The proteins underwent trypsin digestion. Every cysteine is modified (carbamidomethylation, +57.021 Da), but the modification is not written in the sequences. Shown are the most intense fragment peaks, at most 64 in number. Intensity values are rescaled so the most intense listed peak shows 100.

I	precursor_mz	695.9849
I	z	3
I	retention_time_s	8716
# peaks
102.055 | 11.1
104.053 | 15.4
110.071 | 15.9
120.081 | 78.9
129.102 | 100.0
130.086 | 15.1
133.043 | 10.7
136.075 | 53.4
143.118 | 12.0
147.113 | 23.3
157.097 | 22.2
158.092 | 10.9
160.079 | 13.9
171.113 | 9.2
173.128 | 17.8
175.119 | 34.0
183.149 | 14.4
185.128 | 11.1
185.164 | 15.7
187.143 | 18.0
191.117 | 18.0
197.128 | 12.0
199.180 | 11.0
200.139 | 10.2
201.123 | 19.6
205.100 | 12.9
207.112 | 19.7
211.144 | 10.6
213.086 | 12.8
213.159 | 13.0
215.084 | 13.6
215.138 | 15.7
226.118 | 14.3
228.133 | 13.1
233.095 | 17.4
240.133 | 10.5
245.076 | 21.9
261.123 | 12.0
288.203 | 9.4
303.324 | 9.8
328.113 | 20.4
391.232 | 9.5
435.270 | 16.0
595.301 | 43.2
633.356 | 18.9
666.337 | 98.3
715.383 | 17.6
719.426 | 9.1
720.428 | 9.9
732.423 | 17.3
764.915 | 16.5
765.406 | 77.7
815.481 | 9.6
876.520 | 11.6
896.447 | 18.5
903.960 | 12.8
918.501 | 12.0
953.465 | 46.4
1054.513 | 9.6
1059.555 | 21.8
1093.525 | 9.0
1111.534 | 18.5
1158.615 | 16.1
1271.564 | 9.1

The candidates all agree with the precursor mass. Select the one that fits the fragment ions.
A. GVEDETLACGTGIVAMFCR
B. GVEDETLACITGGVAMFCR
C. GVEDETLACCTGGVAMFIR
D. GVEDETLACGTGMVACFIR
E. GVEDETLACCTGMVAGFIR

D - GVEDETLACGTGMVACFIR. b and y ions with a match: 7 for A, 4 for B, 6 for C, 12 for D and 6 for E.

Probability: 99%
Peak identities: 175.119 y1; 288.203 y2; 435.270 y3; 595.301 y4; 666.337 y5; 765.406 y6; 896.447 y7; 953.465 y8; 1054.513 y9; 1111.534 y10; 1271.564 y11; 157.097 b2; 158.092 y1-17; 1093.525 y10-18; 129.102 a2; 143.118 int VA-28; 171.113 int VA; 185.128 int LA; 187.143 int TL-28; 197.128 int TL-18; 215.138 int TL; 245.076 int ED; 102.055 immonium E; 104.053 immonium M; 120.081 immonium F; 133.043 immonium C(cam)